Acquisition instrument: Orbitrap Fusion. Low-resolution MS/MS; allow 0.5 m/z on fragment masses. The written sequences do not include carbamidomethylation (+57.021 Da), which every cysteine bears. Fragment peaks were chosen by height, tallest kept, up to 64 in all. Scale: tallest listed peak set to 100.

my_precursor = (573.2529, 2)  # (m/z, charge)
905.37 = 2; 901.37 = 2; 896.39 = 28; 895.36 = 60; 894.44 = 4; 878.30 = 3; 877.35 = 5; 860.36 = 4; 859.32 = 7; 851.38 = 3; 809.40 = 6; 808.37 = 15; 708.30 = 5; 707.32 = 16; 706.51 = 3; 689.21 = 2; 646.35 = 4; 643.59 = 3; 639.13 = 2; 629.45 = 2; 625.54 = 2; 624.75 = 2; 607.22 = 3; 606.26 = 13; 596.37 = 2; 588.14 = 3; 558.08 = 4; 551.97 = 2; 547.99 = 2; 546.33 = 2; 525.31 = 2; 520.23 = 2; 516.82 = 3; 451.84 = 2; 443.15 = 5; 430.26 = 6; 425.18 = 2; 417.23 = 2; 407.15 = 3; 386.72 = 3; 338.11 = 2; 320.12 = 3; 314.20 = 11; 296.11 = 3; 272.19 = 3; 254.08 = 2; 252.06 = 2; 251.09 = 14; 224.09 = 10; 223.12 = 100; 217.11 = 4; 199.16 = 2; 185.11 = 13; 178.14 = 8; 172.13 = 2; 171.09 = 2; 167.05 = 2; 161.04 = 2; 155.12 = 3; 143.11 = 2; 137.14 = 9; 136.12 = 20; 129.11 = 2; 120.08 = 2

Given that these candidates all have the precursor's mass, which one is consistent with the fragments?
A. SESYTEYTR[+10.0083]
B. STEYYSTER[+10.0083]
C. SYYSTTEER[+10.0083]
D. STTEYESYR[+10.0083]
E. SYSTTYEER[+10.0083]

Candidate E: SYSTTYEER[+10.0083]. Matched b and y ions by option: 3 for A, 3 for B, 6 for C, 1 for D and 9 for E.

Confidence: confident, 99%
Fragment ions:
  136.12 Y immonium
  185.11 y1+
  223.12 a2+
  251.09 b2+
  296.11 y2-H2O+
  314.20 y2+
  320.12 b3-H2O+
  338.11 b3+
  425.18 y3-H2O+
  443.15 y3+
  606.26 y4+
  607.22 y4+ M+1
  689.21 y5-H2O+
  707.32 y5+
  708.30 y5+ M+1
  808.37 y6+
  809.40 y6+ M+1
  877.35 y7-H2O+
  895.36 y7+
  896.39 y7+ M+1